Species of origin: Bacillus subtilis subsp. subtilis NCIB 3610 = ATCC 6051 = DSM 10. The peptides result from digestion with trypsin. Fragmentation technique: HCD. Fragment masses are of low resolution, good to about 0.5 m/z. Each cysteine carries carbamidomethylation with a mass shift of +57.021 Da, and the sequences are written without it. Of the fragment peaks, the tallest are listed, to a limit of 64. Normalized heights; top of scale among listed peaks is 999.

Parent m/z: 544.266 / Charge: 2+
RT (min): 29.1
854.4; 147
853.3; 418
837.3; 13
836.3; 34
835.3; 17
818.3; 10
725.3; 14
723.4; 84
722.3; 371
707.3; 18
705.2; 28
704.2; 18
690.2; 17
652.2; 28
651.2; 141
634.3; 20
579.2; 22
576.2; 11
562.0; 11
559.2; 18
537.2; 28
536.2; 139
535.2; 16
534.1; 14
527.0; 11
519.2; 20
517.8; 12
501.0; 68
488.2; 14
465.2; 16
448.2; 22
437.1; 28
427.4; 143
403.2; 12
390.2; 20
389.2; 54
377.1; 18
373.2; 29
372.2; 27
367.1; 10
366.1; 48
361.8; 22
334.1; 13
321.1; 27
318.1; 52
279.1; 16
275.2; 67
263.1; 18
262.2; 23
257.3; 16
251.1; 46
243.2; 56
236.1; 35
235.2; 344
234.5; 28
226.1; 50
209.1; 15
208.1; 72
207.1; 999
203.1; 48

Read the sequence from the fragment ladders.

The precursor at m/z 544.266, charge 2+, has a neutral mass of 1086.517 Da.

y series (read from the C-terminus; start 19.018, water plus a proton):
y2 275.2: +256.2 = a gap consistent with K/Q + K/Q
y3 389.2: +114.0 = N
y4 536.2: +147.0 = F
y5 651.2: +115.0 = D
y6 722.3: +71.1 = A
y7 853.3: +131.0 = M
Interval from the last y ion to the full peptide (MH+): 234.2 = a gap (could be A + Y, or F + S, or H + P, or M(+15.99) + S, in either order)

b ions read from the N-terminal end; the starting point is a proton (1.007):
b2 235.2: +234.2 = a gap (could be A + Y, or F + S, or H + P, or M(+15.99) + S, in either order)
b3 366.1: +130.9 = M
b4 437.1: +71.0 = A

What the steps support is {234.2}MADFN{256.2}; they leave the rest open.

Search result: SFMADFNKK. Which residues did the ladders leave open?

SF accounts for the 234.2 gap (calc. 234.100).
KK accounts for the 256.2 gap (calc. 256.190).
Calculated mass 1086.517 Da; observed 1086.517 Da.

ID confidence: very strong
Labelled peaks:
ion	m/z
a2	207.1
b2	235.2
y2	275.2
y6(2+)	361.8
b3	366.1
b3 13C	367.1
y3-17	372.2
y3	389.2
y7(2+)	427.4
b4	437.1
y4-17	519.2
y4	536.2
y4 13C	537.2
y5	651.2
y5 13C	652.2
y6-17	705.2
y6	722.3
y6 13C	723.4
y7-17	836.3
y7-17 13C	837.3
y7	853.3
y7 13C	854.4